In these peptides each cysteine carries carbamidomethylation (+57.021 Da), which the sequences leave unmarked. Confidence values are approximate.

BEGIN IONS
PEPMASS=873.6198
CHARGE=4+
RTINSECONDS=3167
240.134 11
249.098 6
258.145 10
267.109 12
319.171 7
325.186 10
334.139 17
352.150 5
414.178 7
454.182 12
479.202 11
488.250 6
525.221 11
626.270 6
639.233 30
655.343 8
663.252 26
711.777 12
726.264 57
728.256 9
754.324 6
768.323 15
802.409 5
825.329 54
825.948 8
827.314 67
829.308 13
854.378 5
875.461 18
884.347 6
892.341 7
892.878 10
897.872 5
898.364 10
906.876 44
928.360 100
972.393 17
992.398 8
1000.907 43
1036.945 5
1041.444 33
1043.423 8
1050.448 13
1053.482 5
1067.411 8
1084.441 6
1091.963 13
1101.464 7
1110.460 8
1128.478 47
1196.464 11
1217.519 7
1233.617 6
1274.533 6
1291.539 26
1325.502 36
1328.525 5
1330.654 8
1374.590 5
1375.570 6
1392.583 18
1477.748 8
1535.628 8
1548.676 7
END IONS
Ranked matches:
- GCVHATSCGHEEPINYMGVTYSLTTSCCSGR (confidence 99%)
Modified residues: only the fixed ones
Elemental formula: C141H219N43O51S5
Theoretical neutral mass: 3490.4469 Da
Precursor mass error: +0.9 ppm
Share of listed intensity explained: 78%
Peak labels:
- int GVT-H2O, 240.13
- int HE-H2O, 249.10
- int GVT, 258.15
- int HE, 267.11
- y3, 319.17
- int PIN, 325.19
- int TYS-H2O, 334.14
- int TYS, 352.15
- b4, 454.18
- y4, 479.20
- int PINY, 488.25
- b5, 525.22
- b6, 626.27
- y5, 639.23
- b12++, 663.25
- b13++, 711.78
- y6, 726.26
- b14++, 768.32
- y7, 827.31
- b16-H2O++, 897.87
- b16-NH3++, 898.36
- b16++, 906.88
- y8, 928.36
- b17++, 972.39
- b18-NH3++, 992.40
- b18++, 1000.91
- y9, 1041.44
- b19++, 1050.45
- b10, 1067.41
- b20-H2O++, 1091.96
- y10-H2O, 1110.46
- y10, 1128.48
- b11, 1196.46
- y11, 1291.54
- b12, 1325.50
- y12-H2O, 1374.59
- y12-NH3, 1375.57
- y12, 1392.58
- b14, 1535.63
- y14, 1548.68

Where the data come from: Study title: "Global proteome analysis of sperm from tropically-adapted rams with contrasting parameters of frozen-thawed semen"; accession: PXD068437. The biological source of the sample is Ovis aries. Sample details: strain: hair sheep. The proteins were cleaved with trypsin. Recorded on Q Exactive Plus.